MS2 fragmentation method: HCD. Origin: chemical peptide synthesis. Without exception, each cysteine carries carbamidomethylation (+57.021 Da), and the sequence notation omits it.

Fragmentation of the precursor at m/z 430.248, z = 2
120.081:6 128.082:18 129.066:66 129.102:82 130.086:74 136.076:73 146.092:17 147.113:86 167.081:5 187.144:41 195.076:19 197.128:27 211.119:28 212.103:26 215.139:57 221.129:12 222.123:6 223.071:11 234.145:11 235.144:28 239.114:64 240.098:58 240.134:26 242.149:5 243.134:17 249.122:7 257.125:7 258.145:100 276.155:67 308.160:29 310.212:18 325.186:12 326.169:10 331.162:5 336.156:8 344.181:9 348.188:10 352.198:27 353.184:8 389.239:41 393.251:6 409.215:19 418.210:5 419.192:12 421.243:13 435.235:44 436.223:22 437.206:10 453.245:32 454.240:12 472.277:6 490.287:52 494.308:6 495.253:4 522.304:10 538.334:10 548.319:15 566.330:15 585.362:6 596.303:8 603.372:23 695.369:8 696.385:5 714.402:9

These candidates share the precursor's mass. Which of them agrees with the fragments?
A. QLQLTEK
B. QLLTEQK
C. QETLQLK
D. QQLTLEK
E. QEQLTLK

D

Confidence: 99%
Fragment ions: 129.102 = y1-H2O+, 130.086 = y1-NH3+, 147.113 = y1+, 187.144 = int(LT-CO), 197.128 = int(LT-H2O), 215.139 = int(LT), 239.114 = b2-H2O+, 240.098 = b2-NH3+, 242.149 = int(QL), 243.134 = int(LE), 257.125 = b2+, 258.145 = y2-H2O+, 276.155 = y2+, 326.169 = int(TLE-H2O), 344.181 = int(TLE), 352.198 = b3-H2O+, 353.184 = b3-NH3+, 389.239 = y3+, 421.243 = prec-H2O++, 453.245 = b4-H2O+, 472.277 = y4-H2O+, 490.287 = y4+, 566.330 = b5-H2O+, 585.362 = y5-H2O+, 603.372 = y5+, 695.369 = b6-H2O+, 714.402 = y6-NH3+